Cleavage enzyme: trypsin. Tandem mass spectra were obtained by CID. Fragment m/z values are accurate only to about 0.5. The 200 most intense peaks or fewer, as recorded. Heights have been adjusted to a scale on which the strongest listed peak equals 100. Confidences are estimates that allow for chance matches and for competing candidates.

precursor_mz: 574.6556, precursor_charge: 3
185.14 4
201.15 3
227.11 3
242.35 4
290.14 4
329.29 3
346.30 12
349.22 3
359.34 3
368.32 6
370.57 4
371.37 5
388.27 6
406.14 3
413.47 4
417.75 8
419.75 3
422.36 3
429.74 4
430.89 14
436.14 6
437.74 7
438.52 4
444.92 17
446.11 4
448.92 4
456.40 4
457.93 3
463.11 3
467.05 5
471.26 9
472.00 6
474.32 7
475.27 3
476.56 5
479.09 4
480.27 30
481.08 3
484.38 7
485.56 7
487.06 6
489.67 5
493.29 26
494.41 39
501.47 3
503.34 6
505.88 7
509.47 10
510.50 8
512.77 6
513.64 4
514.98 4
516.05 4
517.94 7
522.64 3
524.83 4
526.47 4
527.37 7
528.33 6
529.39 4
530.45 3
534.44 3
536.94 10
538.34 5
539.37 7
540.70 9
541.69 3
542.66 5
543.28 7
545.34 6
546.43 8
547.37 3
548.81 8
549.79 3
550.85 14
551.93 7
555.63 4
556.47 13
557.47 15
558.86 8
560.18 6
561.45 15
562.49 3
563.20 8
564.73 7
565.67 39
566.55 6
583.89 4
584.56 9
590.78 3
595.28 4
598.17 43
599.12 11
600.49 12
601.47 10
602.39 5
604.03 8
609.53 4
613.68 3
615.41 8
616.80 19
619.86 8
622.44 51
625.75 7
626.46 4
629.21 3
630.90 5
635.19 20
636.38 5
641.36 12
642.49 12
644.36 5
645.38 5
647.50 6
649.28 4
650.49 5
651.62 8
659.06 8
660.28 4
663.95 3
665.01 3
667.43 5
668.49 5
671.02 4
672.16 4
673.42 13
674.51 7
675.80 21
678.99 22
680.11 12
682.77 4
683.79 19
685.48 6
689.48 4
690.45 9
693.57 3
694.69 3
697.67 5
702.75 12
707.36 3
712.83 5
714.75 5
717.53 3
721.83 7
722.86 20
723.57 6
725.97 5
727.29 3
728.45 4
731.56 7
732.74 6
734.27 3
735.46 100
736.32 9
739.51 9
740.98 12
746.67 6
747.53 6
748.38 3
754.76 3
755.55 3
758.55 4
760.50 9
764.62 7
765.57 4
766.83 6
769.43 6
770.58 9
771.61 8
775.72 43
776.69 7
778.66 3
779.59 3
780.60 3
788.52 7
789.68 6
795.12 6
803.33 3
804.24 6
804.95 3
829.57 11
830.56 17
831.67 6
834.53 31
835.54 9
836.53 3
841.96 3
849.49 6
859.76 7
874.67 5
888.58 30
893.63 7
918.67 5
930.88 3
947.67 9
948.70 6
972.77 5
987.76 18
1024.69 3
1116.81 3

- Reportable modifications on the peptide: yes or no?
  No, there is none to report.

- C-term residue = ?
  K, lysine.

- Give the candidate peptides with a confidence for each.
  1) LKEIYQIVLESQMK: 0.99

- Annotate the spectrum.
  493.29 y4 | 622.44 y5 | 735.46 y6 | 834.53 y7 | 947.67 y8 | 740.98 y12^2 | 242.35 b2 | 371.37 b3 | 484.38 b4 | 647.50 b5 | 888.58 b7 | 444.92 b7^2 | 987.76 b8 | 494.41 b8^2 | 550.85 b9^2 | 615.41 b10^2 | 722.86 b12^2 | 736.32 y6 M+1 | 835.54 y7 M+1 | 948.70 y8 M+1

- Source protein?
  Proline dipeptidase (NWMN_1434, A0A0H3KCW8), residues 236 to 249.

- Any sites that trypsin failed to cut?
  The missed-cleavage count is 1, with no cut after K2.

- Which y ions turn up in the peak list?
  y4, y5, y6, y7, y8 and y12.